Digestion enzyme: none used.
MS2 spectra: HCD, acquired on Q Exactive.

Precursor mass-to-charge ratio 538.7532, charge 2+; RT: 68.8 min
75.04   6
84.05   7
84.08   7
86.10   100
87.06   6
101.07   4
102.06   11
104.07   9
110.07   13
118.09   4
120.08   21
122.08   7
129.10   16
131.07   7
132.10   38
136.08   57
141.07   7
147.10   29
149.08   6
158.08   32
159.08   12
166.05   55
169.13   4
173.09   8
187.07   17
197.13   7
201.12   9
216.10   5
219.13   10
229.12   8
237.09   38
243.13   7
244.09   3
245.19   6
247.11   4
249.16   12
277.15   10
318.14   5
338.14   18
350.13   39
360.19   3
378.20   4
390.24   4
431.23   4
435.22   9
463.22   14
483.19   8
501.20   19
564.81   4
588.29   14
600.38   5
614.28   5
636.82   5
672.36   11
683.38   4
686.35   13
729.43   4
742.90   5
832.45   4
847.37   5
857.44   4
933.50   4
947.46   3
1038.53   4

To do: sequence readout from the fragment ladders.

With a charge of 2+, the precursor at m/z 538.7532 amounts to 1075.492 Da as a neutral molecule.

y ladder, starting at 19.018 for water plus a proton, read from the C-terminus:
y1 166.05: +147.03 = M(+15.99)
y2 237.09: +71.04 = A
y3 338.14: +101.05 = T
y4 501.20: +163.06 = Y
y5 614.28: +113.08 = L/I
Beyond the last y ion, up to the whole peptide (MH+): 462.22 = a gap (residues unknown)

b ions: N-terminus first, starting mass one proton (1.007):
b? 187.07: +186.06 = perhaps W, or A + D, or E + G (order unknown)
b? 350.13: +163.06 = Y
b? 463.22: +113.09 = L/I

Together the steps give {186.06}YLLYTAM[Oxidation], with each open stretch written as its mass. Read L as L or I.

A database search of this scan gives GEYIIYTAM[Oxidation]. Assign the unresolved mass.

GE weighs 186.064, for the gap of 186.06.
Total: 1075.490 Da calculated, 1075.492 Da from the precursor.

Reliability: 99%
Identified fragments: 86.10 L/I immonium | 136.08 Y immonium | 166.05 y1 | 350.13 b3 | 237.09 y2 | 501.20 y4 | 338.14 y3 | 187.07 b2 | 463.22 b4 | 159.08 a2 | 249.16 internal-YI-CO | 102.06 E immonium | 277.15 internal-YI | 435.22 a4 | 483.19 y4-H2O | 173.09 y2-CH4SO | 84.05 E-H2O immonium | 614.28 y5 | 390.24 internal-YII | 378.20 internal-IYT | 360.19 internal-IYT-H2O